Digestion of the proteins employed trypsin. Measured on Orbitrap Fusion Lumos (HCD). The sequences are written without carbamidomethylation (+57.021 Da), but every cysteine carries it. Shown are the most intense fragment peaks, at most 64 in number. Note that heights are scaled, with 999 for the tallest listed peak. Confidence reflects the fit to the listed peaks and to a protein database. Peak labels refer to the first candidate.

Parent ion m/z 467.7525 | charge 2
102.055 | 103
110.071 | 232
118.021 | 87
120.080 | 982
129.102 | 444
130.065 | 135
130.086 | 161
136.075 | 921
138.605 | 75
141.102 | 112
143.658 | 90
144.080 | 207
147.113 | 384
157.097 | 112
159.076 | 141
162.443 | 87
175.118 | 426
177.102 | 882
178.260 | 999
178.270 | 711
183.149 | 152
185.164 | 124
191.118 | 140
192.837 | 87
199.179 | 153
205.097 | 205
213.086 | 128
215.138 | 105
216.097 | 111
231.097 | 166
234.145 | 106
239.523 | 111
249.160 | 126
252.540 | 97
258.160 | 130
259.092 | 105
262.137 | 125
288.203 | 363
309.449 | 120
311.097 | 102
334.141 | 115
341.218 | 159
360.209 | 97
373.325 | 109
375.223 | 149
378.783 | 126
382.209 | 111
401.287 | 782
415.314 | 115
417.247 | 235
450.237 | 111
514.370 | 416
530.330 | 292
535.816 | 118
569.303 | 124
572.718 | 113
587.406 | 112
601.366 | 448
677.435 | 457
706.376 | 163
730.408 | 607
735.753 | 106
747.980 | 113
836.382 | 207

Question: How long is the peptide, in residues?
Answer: Residues: 8.

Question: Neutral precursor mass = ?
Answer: In daltons, 933.490, from (m/z − 1.00728) × 2.

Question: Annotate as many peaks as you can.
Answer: y1 = 175.118 | y3 = 417.247 | y4 = 530.330 | y5 = 601.366 | y6 = 730.408 | b2 = 205.097 | b3 = 334.141 | a2 = 177.102 | immonium E = 102.055 | immonium F = 120.080

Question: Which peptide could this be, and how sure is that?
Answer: GFEALIER - 0.99

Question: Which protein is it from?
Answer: Myotubularin-related protein 9 (MTMR9, A0A096MTA4, Papio anubis), residues 360 to 367.

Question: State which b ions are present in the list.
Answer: b2 and b3.

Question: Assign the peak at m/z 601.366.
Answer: That peak, m/z 601.366, is y5: the last 5 residues (ALIER), charge 1+.

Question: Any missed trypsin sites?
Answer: No, none.